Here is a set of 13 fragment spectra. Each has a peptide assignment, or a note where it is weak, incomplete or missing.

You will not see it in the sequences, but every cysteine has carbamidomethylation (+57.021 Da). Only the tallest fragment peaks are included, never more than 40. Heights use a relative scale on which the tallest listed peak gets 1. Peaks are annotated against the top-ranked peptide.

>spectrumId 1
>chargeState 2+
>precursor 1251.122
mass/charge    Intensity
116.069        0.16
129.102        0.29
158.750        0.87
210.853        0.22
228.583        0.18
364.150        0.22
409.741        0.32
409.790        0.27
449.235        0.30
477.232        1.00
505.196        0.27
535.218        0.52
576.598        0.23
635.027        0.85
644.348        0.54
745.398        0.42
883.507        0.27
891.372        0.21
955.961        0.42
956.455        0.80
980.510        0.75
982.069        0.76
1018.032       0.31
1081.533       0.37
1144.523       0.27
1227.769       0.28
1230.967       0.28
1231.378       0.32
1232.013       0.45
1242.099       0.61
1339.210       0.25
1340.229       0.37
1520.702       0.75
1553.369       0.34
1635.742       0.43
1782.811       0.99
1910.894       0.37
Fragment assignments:
y7	644.348
y8	745.398
y15	1520.702
y16	1635.742
y17	1782.811
y18	1910.894
y18(2+)	955.961
b4	477.232
b8	980.510
a4	449.235
prec-NH3(2+)	1242.099
int. TDF	364.150
y18(2+) isotope	956.455
Best hit: ITDFIKFDTGNLCMVTGGANLGR with an M+1 precursor
Match probability: 90%
Chemical formula: C108H174N30O34S2

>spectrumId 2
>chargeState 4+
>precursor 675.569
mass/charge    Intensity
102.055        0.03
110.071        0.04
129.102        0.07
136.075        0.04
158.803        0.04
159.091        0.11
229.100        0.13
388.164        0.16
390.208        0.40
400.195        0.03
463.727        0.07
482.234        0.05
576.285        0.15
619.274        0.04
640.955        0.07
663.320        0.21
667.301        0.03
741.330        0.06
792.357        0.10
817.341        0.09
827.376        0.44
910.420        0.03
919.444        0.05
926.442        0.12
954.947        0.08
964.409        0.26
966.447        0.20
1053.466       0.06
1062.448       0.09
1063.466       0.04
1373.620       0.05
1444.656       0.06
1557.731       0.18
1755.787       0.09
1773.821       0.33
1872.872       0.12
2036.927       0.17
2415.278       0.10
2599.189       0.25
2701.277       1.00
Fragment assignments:
y4	390.208
y5	576.285
y6	663.320
y7	792.357
y13	1373.620
y14	1444.656
y15	1557.731
y17	1773.821
y18	1872.872
b7	827.376
b8	926.442
b8(2+)	463.727
b19	2036.927
y17-H2O	1755.787
b17-NH3(2+)	910.420
b20-H2O(2+)	1053.466
immonium E	102.055
immonium H	110.071
immonium Y	136.075
immonium W	159.091
Best hit: N(-nh3)NRQPYAVSELAGHQTSAESWGTGR
Match probability: 15%
Runners-up: NN(-nh3)RQPYAVSELAGHQTSAESWGTGR (prob. 15%); NNRQ(-nh3)PYAVSELAGHQTSAESWGTGR (prob. 10%); none of these (prob. 60%)
Positional isomers that this scan does not fully resolve.

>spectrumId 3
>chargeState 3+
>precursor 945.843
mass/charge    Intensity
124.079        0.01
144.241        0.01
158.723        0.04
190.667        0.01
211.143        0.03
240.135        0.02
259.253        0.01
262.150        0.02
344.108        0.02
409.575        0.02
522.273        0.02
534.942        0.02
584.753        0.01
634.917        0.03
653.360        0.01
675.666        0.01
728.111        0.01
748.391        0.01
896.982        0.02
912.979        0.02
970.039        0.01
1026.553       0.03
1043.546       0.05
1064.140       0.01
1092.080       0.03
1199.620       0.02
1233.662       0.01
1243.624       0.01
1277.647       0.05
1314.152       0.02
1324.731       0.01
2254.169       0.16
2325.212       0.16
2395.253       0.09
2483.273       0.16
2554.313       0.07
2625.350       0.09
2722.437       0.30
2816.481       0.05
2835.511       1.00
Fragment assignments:
y2	262.150
y10	1043.546
y10(2+)	522.273
y13	1324.731
y18(2+)	912.979
y20(2+)	1026.553
y21(2+)	1092.080
y22	2254.169
y23	2325.212
y25	2483.273
y26	2554.313
y26(2+)	1277.647
y27	2625.350
y28	2722.437
b2	211.143
b8	653.360
b19(2+)	896.982
Best hit: IPAASAAAMNLASAR(me)TPAIPTAVNLADSR
Match probability: 35%
Runners-up: none of these (prob. 65%)

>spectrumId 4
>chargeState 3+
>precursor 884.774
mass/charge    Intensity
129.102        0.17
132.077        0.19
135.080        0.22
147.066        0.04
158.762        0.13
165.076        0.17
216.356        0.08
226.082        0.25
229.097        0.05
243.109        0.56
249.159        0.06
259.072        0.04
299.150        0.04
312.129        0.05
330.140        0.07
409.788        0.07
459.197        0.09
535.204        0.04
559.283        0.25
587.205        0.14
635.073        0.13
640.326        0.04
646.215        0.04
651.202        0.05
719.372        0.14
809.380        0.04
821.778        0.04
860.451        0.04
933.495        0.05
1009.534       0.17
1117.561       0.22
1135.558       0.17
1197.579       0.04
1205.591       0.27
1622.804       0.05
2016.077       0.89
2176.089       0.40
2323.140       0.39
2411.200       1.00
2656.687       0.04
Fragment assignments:
y6	719.372
y8	933.495
y9	1135.558
y17	2016.077
y18	2176.089
y19	2323.140
y20(2+)	1205.591
b2	243.109
b3	330.140
y9-H2O	1117.561
y9-H2O(2+)	559.283
b2-NH3	226.082
b3-H2O	312.129
b4-H2O	459.197
int. PTVNLD	640.326
Best hit: NQSFCPTVNLDKLW(ox)TLVSEQTR
Match probability: 40%
Runners-up: none of these (prob. 60%)

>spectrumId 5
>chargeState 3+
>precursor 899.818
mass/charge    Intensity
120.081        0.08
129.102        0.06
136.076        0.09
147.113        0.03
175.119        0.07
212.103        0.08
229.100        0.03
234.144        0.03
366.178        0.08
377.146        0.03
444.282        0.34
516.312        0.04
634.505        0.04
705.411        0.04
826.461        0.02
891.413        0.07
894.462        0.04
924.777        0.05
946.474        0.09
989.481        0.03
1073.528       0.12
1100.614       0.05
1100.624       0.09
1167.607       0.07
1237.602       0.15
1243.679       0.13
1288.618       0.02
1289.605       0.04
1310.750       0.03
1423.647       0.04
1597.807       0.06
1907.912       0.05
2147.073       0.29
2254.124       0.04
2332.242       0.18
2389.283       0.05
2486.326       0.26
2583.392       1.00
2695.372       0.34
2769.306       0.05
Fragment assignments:
y1	147.113
y2	234.144
y4	444.282
y12	1288.618
y15	1597.807
y22	2332.242
y23	2389.283
y24	2486.326
y24(2+)	1243.679
y25	2583.392
b3	212.103
b5	366.178
b12	1100.624
b14	1310.750
b15(2+)	705.411
b23	2254.124
y1-H2O	129.102
b24-NH3(2+)	1167.607
Best hit: GGPPGPPISR(me)GLPLVDDGGWNTVPISK
Match probability: 35%
Runners-up: none of these (prob. 65%)

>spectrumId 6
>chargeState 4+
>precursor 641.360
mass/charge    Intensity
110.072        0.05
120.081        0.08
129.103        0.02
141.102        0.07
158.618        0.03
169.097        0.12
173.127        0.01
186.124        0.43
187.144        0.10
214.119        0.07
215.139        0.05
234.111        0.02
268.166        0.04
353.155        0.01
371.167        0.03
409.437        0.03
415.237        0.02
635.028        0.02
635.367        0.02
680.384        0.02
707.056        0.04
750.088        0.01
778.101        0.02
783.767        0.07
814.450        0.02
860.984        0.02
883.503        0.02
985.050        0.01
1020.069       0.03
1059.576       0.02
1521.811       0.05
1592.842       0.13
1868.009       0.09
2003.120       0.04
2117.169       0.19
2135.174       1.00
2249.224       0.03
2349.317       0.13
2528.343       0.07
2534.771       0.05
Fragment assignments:
y2	234.111
y3	371.167
y13	1521.811
y14	1592.842
y15(2+)	860.984
y16	1868.009
y19	2135.174
y20(3+)	750.088
y21	2349.317
y21(3+)	783.767
b2	214.119
y3-H2O	353.155
y19-H2O	2117.169
y19-NH3(2+)	1059.576
a2	186.124
int. PA-CO	141.102
int. PA	169.097
int. TL-CO	187.144
int. TL	215.139
int. PAV	268.166
immonium H	110.072
immonium F	120.081
Best hit: NVTLPAVFKAPIRPDIVNFVHTN
Match probability: 90%
Chemical formula: C119H188N32O31
Specificity: one end was not made by the enzyme

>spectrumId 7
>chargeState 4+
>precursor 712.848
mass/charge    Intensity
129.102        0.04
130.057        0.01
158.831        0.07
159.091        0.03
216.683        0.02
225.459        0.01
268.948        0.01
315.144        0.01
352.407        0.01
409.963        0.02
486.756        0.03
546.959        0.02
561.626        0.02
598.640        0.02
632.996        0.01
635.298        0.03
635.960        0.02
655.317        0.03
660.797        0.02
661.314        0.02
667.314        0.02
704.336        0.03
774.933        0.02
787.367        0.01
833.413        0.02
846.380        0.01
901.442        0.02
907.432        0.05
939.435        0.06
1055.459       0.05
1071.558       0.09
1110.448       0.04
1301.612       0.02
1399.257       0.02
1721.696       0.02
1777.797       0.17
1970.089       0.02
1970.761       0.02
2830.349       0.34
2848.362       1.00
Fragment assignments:
y6	667.314
y10	1055.459
y12(2+)	660.797
y17	1777.797
y20(3+)	704.336
y25(3+)	907.432
b8(2+)	486.756
b9	1071.558
b15(2+)	833.413
b16(3+)	598.640
prec	2848.362
immonium W	159.091
Best hit: KNNRQPYAVSELAGHQTSAESW(kyn)GTGR
Match probability: 35%
Runners-up: none of these (prob. 65%)

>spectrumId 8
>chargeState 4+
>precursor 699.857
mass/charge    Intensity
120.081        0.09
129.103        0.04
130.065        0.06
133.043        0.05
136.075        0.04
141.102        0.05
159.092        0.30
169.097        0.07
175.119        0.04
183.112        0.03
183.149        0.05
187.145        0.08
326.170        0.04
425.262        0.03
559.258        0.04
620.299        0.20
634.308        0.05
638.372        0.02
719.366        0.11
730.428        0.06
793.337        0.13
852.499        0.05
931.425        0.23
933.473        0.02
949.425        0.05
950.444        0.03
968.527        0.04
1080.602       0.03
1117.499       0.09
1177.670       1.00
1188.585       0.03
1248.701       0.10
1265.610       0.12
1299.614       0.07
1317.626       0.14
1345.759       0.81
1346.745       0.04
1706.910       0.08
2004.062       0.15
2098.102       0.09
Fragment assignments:
y1	175.119
y5	620.299
y6	719.366
y14	1706.910
y17	2004.062
b6	793.337
b11	1317.626
y11-H2O	1346.745
b11-H2O	1299.614
b20-NH3(2+)	1188.585
immonium F	120.081
immonium C(cam)	133.043
immonium W	159.092
Best hit: RNQSFCPTVNLDKLW(kyn)TLVSEQTR
Match probability: 35%
Runners-up: none of these (prob. 65%)

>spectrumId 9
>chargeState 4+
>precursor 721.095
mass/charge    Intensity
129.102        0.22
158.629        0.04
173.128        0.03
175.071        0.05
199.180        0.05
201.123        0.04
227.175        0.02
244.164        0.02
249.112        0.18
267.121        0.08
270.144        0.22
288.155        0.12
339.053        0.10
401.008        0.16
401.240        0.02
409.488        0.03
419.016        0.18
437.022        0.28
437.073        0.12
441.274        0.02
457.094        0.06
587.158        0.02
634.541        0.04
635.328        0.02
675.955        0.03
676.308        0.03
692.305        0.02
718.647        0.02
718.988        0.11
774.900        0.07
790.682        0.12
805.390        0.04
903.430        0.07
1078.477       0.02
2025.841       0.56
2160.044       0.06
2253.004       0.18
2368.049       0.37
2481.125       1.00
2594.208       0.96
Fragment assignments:
y5	692.305
y6	805.390
y11(2+)	676.308
y16	2025.841
y16(3+)	675.955
y17(3+)	718.647
y18	2253.004
y19	2368.049
y20	2481.125
y21	2594.208
b2	175.071
b3	288.155
b4	401.240
b3-H2O	270.144
b11-NH3(2+)	635.328
int. SI-CO	173.128
int. IL-CO	199.180
int. SI	201.123
int. IL	227.175
Best hit: SSILLDVKPW(diox)DDETDMAKLEECVR
Match probability: 30%
Runners-up: none of these (prob. 70%)

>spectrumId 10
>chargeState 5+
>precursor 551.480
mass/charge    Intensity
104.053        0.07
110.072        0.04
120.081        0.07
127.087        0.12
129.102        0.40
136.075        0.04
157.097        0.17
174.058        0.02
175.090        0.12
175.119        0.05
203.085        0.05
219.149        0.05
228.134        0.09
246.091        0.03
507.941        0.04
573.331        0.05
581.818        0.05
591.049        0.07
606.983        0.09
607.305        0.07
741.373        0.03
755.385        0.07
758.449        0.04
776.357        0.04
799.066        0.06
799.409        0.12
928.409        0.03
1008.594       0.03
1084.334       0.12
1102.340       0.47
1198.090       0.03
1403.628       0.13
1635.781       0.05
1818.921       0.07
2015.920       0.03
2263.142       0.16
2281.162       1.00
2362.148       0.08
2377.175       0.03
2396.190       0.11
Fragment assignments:
y1	175.119
y5	573.331
y7	758.449
y9	1008.594
b2	157.097
b3	228.134
a2	129.102
immonium M	104.053
immonium H	110.072
immonium F	120.081
Best hit: GVAM(ox)NPVEHPFGGGNHQHIGKPSTIR
Match probability: 15%
Runners-up: GVAMNPVEHPFGGGNH(ox)QHIGKPSTIR (prob. 15%); none of these (prob. 70%)
Positional isomers that this scan does not fully resolve.

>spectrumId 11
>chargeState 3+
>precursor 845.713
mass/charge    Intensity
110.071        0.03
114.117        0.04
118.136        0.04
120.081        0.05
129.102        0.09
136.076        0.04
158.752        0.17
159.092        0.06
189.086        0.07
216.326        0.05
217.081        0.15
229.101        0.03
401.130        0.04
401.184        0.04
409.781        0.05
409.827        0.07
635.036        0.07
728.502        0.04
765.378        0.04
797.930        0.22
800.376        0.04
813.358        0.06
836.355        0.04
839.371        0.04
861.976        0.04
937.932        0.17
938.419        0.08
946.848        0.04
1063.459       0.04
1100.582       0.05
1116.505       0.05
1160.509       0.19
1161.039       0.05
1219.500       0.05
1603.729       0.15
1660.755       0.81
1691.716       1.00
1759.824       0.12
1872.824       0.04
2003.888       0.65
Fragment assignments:
y15	1603.729
y16	1660.755
y17	1759.824
y18(2+)	937.932
y19	2003.888
y21(2+)	1116.505
b2	217.081
b4-H2O	401.130
a2	189.086
immonium W	159.092
Best hit: SESDLEDVGPTAEWN(deam)GDGSGSLRR
Match probability: 65%
Runners-up: none of these (prob. 35%)

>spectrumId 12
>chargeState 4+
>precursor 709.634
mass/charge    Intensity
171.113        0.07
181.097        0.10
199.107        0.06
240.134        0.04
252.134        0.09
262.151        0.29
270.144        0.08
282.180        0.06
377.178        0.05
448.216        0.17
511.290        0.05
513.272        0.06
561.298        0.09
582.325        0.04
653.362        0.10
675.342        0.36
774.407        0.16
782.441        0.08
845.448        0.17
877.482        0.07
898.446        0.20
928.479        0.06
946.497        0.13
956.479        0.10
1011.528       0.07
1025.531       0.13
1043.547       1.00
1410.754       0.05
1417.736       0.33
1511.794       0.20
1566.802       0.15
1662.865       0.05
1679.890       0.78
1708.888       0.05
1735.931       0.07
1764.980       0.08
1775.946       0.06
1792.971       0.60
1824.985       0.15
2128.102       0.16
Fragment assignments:
y2	262.151
y3	377.178
y4	448.216
y5	561.298
y6	675.342
y7	774.407
y8	845.448
y9	946.497
y10	1043.547
y17(2+)	877.482
y18	1824.985
b3	282.180
b6	511.290
b7	582.325
b8	653.362
b10	898.446
b11	1011.528
b15	1410.754
b16	1511.794
b18	1679.890
b19	1792.971
y9-H2O	928.479
y10-H2O	1025.531
y10-H2O(2+)	513.272
y17-H2O	1735.931
b18-NH3	1662.865
b19-NH3	1775.946
a19	1764.980
int. AV	171.113
int. TP-H2O	181.097
int. TP	199.107
int. PAA	240.134
int. TPA-H2O	252.134
int. TPA	270.144
Best hit: IPAASAAAMNLASAR(me)TPAIPTAVNLADSR
Match probability: 85%
Runners-up: none of these (prob. 15%)
Chemical formula: C121H207N37O39S

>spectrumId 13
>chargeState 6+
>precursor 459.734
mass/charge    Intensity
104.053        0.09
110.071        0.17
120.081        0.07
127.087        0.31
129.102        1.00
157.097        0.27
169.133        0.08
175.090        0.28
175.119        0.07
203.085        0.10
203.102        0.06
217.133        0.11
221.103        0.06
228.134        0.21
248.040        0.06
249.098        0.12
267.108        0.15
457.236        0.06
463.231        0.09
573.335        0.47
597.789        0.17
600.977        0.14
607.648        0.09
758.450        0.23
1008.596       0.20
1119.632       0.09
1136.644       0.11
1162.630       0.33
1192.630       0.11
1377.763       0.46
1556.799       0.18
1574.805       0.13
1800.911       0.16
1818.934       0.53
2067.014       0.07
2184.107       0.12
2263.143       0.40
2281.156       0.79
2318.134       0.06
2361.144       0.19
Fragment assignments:
y1	175.119
y5	573.335
y7	758.450
y9	1008.596
y10	1136.644
y15	1574.805
y17	1818.934
y20	2184.107
y21	2281.156
b2	157.097
b3	228.134
y10-NH3	1119.632
y15-H2O	1556.799
y17-H2O	1800.911
y19-H2O	2067.014
y21-H2O	2263.143
a2	129.102
int. AM-CO	175.090
int. AM	203.085
int. EH-H2O	249.098
int. EH	267.108
int. PVEH	463.231
immonium M	104.053
immonium H	110.071
immonium F	120.081
Best hit: GVAMNPVEHPFGGGNH(ox)QHIGKPSTIR
Match probability: 20%
Runners-up: GVAM(ox)NPVEHPFGGGNHQHIGKPSTIR (prob. 15%); none of these (prob. 65%)
Positional isomers that this scan does not fully resolve.

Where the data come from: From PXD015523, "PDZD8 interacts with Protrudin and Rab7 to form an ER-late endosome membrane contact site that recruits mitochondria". Biological source: Homo sapiens. Digestion: trypsin. Acquired on Q Exactive Plus. The software merged each recognised isotope cluster into one peak at charge 1.